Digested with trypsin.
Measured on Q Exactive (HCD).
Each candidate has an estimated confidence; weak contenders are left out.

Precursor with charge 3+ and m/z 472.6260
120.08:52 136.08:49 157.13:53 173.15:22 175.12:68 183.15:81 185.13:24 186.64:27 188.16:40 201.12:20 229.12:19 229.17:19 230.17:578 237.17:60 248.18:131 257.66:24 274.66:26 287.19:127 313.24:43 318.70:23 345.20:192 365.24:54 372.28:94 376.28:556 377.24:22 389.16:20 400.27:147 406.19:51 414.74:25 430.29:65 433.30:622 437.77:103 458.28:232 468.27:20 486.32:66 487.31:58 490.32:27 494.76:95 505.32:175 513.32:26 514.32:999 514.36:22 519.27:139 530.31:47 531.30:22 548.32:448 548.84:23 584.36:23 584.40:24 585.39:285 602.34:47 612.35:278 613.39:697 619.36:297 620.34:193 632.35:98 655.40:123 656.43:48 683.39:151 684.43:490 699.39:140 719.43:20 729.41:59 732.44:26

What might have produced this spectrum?
(tmt)-GLNVAEVQK(tmt) [confident, 98%]

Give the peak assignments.
intact tag 230.17
b1 287.19
a2 372.28
y1 376.28
b2 400.27
a3 486.32
y2-NH3 487.31
b3 514.32
y3-H2O 585.39
b4 613.39
a5 656.43
b5 684.43
y4 732.44

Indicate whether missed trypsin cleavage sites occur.
Missed sites: 0.

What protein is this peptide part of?
Slit homolog 1 protein (SLIT1, O75093), residues 250 to 258.

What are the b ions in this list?
b1, b2, b3, b4 and b5.